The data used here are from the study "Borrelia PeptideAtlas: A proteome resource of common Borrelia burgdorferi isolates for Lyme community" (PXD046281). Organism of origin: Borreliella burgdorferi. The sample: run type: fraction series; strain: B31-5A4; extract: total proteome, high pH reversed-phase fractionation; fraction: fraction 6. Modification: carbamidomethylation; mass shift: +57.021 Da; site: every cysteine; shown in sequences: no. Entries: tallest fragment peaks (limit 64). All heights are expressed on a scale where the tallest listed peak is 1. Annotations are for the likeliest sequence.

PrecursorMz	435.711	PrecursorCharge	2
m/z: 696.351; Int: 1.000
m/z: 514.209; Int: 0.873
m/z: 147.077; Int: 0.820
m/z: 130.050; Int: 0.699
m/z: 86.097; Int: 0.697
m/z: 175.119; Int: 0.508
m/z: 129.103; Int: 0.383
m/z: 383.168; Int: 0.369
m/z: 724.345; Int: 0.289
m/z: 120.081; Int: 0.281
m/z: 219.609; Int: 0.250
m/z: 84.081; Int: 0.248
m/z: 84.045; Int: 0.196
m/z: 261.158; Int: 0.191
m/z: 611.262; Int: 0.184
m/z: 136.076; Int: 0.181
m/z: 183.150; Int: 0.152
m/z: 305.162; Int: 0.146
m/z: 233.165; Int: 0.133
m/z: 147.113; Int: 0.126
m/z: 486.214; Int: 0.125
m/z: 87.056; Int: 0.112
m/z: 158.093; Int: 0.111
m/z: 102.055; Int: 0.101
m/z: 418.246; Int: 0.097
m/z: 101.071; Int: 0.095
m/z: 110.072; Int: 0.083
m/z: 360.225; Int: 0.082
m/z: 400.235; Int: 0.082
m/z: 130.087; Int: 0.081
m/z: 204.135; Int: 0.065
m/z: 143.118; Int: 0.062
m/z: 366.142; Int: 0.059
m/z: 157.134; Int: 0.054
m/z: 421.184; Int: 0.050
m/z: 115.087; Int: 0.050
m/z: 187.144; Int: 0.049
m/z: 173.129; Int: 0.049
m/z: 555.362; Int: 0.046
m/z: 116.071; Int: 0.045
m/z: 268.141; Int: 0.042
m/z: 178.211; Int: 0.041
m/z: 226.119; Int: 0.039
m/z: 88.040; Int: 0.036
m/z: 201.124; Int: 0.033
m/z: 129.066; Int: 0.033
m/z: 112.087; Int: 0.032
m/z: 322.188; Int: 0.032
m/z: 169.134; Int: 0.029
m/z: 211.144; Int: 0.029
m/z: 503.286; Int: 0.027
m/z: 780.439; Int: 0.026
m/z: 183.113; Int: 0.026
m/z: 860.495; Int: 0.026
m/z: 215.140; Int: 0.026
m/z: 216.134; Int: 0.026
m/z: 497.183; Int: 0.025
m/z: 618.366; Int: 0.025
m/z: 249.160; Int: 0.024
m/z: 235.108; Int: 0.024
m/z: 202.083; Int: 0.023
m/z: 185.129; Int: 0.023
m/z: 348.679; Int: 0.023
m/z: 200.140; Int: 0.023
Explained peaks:
y1 +Q 147.077
b4 514.209
b5 +P 611.262
b6 +I 724.345
y1-H2O 129.066
y6-NH3 696.351
b4-NH3 497.183
a1 130.050
a4 486.214
int(LP-CO) 183.150
int(LP) 211.144
imm E-H2O 84.045
imm L/I 86.097
imm N 87.056
imm Q 101.071
imm E 102.055
Interpretation: (ac)-N(deam)NELPIQ
Est. probability: 60%
Alternative assignments: (ac)-NN(deam)ELPIQ (25%)
Neutral mass: 869.407 Da